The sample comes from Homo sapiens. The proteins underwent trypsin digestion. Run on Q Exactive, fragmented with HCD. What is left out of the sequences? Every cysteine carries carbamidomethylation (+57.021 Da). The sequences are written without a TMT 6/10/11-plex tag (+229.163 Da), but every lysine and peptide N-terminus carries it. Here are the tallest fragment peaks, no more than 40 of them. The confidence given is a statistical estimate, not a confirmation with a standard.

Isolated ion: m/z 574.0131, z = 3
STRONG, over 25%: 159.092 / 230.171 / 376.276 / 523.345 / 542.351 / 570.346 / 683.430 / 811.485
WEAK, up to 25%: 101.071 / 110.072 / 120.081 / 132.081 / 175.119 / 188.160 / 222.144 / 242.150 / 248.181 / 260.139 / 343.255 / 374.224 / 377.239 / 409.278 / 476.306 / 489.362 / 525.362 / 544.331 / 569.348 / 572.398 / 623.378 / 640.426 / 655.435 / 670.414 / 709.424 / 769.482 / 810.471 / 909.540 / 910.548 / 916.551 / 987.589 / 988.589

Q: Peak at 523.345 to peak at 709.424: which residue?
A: For a gap of 186.079, the match is tryptophan (W), with residue mass 186.079.

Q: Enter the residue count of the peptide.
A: 11 residues long.

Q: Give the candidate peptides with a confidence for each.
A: GSPVIQVTWFK
Confidence: 99%

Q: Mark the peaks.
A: 570.346 is b4; 523.345 is y2; 230.171 is tag ion; 376.276 is y1; 811.485 is b6; 683.430 is b5; 159.092 is W immonium; 542.351 is a4; 709.424 is y3; 810.471 is y4; 374.224 is b2; 101.071 is Q immonium; 120.081 is F immonium; 655.435 is a5; 242.150 is int IQ; 910.548 is b7; 909.540 is y5

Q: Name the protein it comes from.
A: Titin (TTN, Q8WZ42), residues 4690 to 4700.

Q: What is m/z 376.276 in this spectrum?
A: Peak m/z 376.276 -> y1: the last residue (K), charge 1+.

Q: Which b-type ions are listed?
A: b2, b4, b5, b6 and b7.

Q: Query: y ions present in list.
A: y1, y2, y3, y4 and y5.